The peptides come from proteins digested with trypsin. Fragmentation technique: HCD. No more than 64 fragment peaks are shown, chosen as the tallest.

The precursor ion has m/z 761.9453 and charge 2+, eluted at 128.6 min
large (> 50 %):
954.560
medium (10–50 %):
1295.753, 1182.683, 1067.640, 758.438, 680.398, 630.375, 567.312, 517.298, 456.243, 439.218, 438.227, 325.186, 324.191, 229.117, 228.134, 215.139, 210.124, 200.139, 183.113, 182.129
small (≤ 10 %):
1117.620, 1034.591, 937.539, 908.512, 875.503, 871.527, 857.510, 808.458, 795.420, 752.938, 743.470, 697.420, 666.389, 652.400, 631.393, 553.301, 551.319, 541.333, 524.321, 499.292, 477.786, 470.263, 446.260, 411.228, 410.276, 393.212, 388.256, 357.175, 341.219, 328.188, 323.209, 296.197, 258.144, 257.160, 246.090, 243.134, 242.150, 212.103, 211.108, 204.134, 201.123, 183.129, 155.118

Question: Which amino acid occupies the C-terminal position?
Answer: That is lysine (K).

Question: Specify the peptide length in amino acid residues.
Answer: A total of 13 residues.

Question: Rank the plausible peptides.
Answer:
#1 QVIDIPNLIELQK (very strong)

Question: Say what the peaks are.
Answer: 200.139 a2 | 201.123 int. ID-CO | 210.124 b2-H2O | 211.108 b2-NH3 | 212.103 int. PN | 228.134 b2 | 229.117 int. ID | 242.150 int. LQ | 257.160 y2-H2O | 258.144 y2-NH3 | 323.209 b3-H2O | 324.191 b3-NH3 | 325.186 int. IPN | 328.188 int. VID | 341.219 b3 | 388.256 y3 | 438.227 b4-H2O | 439.218 b4-NH3 | 456.243 b4 | 470.263 int. NLIE | 477.786 y8^2 | 499.292 y4-H2O | 517.298 y4 | 551.319 b5-H2O | 567.312 int. PNLIE | 630.375 y5 | 666.389 b6 | 680.398 int. PNLIEL | 743.470 y6 | 752.938 precursor-H2O^2 | 857.510 y7 | 875.503 b8-H2O | 937.539 y8-NH3 | 954.560 y8 | 1067.640 y9 | 1117.620 b10-H2O | 1182.683 y10 | 1295.753 y11
Apparently also in the isolation window: EIMNYIGALALEGK, 2+, precursor 761.40. Ions: 204.134 y2 | 243.134 b2 | 446.260 y4 | 758.438 y8 | 871.527 y9 | 1034.591 y10